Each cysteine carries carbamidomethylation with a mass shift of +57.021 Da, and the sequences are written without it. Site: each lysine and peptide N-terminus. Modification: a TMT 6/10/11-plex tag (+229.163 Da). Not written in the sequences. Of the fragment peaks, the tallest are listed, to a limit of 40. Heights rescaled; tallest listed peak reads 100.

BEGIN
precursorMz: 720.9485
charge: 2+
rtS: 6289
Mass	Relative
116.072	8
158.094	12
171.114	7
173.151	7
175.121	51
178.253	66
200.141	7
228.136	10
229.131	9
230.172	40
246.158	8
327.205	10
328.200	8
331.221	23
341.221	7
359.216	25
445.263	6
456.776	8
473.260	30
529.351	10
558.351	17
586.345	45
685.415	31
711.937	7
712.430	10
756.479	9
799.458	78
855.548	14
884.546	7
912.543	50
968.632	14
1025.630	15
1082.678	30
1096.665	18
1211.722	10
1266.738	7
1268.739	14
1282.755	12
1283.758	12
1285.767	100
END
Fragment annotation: 175.121: y1 +R, 246.158: y2 +A, 529.351: y5 +IAV, 756.479: y7 +NL, 855.548: y8 +V, 968.632: y9 +L, 1082.678: y10 +N, 359.216: b1 +E, 473.260: b2 +N, 586.345: b3 +L, 685.415: b4 +V, 799.458: b5 +N, 912.543: b6 +L, 1025.630: b7 +I, 1096.665: b8 +A, 158.094: y1-NH3, 229.131: y2-NH3, 328.200: y3-NH3, 331.221: a1, 445.263: a2, 558.351: a3, 884.546: a6, 711.937: parent-H2O 2+, 712.430: parent-NH3 2+, 171.114: int(AV), 200.141: int(NL-CO), 228.136: int(NL), 327.205: int(NLV), 341.221: int(NLI), 230.172: cleaved tag
Candidate sequences:
1. ENLVNLIAVAR	99%
PTMs: only the fixed ones
Molecular formula: C61[13C]4H114N17[15N]O18
Theoretical neutral mass: 1439.8663 Da
Bond coverage: 10 of 10
Protein match: Putative serine protein kinase, PrkA (Dhaf_3006, B8FYV6)
Protein positions: 457-467

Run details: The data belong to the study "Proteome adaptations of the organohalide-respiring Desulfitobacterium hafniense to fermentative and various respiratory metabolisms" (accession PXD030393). The sample was obtained from Desulfitobacterium hafniense DCB-2. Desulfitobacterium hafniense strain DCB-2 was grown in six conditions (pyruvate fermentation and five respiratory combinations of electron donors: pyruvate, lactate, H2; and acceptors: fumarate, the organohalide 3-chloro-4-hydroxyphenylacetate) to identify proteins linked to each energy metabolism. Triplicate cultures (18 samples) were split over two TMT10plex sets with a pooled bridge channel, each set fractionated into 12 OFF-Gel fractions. The sample was digested using trypsin. Recorded with HCD fragmentation (instrument: Orbitrap Fusion Lumos).